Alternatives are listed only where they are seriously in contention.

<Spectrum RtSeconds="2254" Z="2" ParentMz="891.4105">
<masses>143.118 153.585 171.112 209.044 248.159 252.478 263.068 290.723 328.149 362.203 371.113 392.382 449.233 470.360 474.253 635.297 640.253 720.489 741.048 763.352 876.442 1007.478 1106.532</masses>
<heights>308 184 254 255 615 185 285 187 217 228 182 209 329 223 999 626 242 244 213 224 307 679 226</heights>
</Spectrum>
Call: VADSDSTVMIQGESGTGK
Confidence: 90%
Other possibilities: nothing close
Modifications: none
Elemental formula: C71H120N20O31S
Calculated monoisotopic mass: 1780.8149 Da
Error: -4.7 ppm
Bond coverage: 8 of 17
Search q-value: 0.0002
Observed mass: 1780.806 Da
Stretches of unproven order: V1-A2, D3-T7, G12-E13, G15-K18
Labelled peaks:
  362.203 y4
  449.233 y5
  635.297 y7
  763.352 y8
  876.442 y9
  1007.478 y10
  1106.532 y11
  171.112 b2
  143.118 a2

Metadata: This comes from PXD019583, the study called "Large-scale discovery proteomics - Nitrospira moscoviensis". The sample comes from Nitrospira moscoviensis. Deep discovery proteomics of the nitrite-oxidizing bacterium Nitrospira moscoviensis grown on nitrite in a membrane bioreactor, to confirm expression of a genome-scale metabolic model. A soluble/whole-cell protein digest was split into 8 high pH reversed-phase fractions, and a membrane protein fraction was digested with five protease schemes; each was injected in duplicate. The peptides come from proteins digested with trypsin. The peptides were measured on Q Exactive.